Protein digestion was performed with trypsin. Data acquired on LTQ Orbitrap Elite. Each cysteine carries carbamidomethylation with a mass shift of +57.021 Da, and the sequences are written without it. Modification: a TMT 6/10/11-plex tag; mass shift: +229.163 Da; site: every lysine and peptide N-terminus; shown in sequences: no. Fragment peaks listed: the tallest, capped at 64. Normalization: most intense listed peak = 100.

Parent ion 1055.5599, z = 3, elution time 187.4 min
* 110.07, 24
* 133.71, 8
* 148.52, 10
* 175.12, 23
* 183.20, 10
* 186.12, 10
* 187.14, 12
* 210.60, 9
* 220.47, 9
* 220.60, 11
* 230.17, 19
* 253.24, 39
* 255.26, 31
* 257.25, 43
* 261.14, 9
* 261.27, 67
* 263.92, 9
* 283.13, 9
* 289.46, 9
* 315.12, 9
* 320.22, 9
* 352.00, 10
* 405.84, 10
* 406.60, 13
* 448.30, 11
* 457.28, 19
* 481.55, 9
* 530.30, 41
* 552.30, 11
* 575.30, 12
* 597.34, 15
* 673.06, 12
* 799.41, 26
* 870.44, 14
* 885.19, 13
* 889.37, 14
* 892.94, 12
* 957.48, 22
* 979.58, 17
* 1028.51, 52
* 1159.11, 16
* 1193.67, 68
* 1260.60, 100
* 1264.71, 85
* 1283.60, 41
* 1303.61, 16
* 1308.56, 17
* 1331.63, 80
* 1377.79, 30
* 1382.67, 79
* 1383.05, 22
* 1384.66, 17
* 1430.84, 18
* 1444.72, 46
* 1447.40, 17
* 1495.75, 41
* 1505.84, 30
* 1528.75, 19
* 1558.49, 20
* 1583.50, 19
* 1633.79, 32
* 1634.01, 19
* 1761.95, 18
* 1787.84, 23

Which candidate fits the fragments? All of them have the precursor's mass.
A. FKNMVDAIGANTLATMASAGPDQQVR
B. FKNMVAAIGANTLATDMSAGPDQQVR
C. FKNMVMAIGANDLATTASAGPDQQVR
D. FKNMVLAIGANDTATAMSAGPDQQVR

A
Number of matched b and y ions: 17 for A, 7 for B, 8 for C and 9 for D.

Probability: 99%
Matched peaks: 175.12 y1 | 530.30 y4 | 799.41 y7 | 870.44 y8 | 957.48 y9 | 1028.51 y10 | 1260.60 y12 | 1331.63 y13 | 1444.72 y14 | 1787.84 y18 | 979.58 b4 | 1193.67 b6 | 597.34 b6^2 | 1264.71 b7 | 1377.79 b8 | 1505.84 b10 | 1495.75 b25^2 | 1528.75 y15-NH3 | 230.17 intact tag